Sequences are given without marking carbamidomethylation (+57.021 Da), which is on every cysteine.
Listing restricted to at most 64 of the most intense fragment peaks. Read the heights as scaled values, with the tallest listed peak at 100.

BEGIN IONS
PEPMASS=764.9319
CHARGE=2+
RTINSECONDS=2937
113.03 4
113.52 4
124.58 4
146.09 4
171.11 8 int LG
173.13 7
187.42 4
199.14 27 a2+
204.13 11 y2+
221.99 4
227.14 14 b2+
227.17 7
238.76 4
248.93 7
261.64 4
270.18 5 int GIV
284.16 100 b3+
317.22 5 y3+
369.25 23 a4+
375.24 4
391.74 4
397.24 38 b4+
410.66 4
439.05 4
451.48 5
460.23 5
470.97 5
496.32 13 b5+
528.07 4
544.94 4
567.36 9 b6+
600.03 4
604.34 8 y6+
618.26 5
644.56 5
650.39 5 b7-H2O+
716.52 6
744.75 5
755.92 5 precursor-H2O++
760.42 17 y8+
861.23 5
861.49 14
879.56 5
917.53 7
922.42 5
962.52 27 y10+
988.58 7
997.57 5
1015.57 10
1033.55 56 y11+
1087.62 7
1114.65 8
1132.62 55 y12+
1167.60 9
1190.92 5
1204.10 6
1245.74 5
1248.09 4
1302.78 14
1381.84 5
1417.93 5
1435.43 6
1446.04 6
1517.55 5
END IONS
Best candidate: (ac)-ALGIVATTGVGTEIGK - 99%
Mods: acetylation on the N-terminus
Molecular formula: C67H117N17O23
Monoisotopic mass: 1527.8508 Da
Mass error: -1.0 ppm
Matched intensity: 62%
Measured neutral mass: 1527.849 Da

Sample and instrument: Organism(s): Homo sapiens. Proteolytic enzyme: trypsin. Fragmentation method: HCD.